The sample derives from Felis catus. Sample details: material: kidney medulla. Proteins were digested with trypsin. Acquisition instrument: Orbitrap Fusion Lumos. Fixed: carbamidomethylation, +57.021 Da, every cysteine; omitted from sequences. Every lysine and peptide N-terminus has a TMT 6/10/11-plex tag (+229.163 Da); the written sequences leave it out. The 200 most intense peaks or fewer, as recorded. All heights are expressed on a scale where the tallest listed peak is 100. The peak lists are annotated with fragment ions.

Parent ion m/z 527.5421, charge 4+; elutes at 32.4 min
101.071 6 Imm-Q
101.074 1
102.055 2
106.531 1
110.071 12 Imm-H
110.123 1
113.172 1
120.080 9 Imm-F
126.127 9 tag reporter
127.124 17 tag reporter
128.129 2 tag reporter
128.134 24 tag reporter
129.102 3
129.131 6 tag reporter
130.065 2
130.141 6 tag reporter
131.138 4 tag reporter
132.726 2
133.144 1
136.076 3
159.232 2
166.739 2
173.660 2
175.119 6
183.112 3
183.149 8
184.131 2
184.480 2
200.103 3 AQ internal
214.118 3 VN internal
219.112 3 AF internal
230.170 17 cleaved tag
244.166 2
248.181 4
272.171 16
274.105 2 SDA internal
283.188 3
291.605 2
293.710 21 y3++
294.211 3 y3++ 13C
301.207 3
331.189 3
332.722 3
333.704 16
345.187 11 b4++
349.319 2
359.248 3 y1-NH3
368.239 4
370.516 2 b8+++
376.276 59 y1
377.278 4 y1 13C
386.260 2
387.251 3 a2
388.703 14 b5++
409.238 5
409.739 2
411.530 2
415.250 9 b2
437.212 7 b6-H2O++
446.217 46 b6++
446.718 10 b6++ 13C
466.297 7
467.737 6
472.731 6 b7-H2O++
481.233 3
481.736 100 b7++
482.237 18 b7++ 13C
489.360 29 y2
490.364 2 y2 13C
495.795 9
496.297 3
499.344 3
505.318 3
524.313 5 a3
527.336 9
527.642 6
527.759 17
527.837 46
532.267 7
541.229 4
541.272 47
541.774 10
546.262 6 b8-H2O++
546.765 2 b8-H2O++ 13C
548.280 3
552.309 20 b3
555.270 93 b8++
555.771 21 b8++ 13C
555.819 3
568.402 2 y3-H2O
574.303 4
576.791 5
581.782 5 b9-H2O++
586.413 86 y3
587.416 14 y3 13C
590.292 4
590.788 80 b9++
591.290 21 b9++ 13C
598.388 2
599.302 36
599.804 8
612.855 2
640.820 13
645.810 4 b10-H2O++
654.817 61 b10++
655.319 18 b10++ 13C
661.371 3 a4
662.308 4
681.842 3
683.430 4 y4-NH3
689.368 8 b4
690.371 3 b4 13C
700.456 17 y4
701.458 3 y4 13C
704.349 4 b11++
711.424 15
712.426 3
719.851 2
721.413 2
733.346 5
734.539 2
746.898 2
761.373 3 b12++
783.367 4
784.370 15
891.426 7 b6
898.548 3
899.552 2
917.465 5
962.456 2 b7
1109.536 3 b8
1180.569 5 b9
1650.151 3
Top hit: GQHHSDAFAQVNPLK [confident, 99%]
Mods: only the fixed ones
Molecular formula: C88[13C]8H149N25[15N]2O26
Matched intensity: 69%
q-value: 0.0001
Precursor neutral mass: 2106.139 Da
Order taken from the database: G1-Q2